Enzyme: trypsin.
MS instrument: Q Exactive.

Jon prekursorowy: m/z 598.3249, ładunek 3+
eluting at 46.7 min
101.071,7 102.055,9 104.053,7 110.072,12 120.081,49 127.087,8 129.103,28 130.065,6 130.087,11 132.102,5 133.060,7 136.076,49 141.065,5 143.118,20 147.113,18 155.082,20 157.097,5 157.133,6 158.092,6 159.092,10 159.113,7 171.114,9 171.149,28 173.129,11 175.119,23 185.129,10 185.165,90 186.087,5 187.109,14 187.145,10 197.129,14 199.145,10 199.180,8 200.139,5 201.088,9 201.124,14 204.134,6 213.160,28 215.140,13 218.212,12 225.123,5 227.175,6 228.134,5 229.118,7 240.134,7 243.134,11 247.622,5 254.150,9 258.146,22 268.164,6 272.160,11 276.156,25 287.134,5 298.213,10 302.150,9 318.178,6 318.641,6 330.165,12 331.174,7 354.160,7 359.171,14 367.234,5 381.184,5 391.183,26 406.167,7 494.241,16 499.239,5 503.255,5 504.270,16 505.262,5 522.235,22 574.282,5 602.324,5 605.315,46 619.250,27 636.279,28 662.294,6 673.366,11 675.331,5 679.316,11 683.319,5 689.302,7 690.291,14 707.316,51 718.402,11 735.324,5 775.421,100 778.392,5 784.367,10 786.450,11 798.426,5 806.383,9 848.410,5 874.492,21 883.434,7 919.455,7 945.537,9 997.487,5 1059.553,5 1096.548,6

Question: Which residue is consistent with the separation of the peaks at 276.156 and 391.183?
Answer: Peak-to-peak difference 115.027; matches aspartate (D), residue mass 115.027.

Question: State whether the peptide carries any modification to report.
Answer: None to report.

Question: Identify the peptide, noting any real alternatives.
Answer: VIPGFGYNAVGITLDEK, probability 99%

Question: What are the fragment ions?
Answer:
mz,ion
102.06,imm(E)
120.08,imm(F)
129.10,y1-H2O
130.09,y1-NH3
136.08,imm(Y)
147.11,y1
185.17,a2
213.16,b2
228.13,int AVG
254.15,int GIT-H2O
258.15,y2-H2O
268.16,int IPG
272.16,int GIT
276.16,y2
302.15,int PGF
330.17,int TLD
359.17,int PGFG
367.23,b4
391.18,y3
504.27,y4
522.24,int PGFGY
605.32,y5
636.28,int PGFGYN
718.40,y6
775.42,y7
874.49,y8
919.46,b9
945.54,y9

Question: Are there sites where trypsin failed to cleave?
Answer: Count: 0.

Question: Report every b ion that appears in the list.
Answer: b2, b4 and b9.

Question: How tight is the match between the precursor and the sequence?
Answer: Calculation gives m/z 598.3208, hence an error of +6.8 ppm.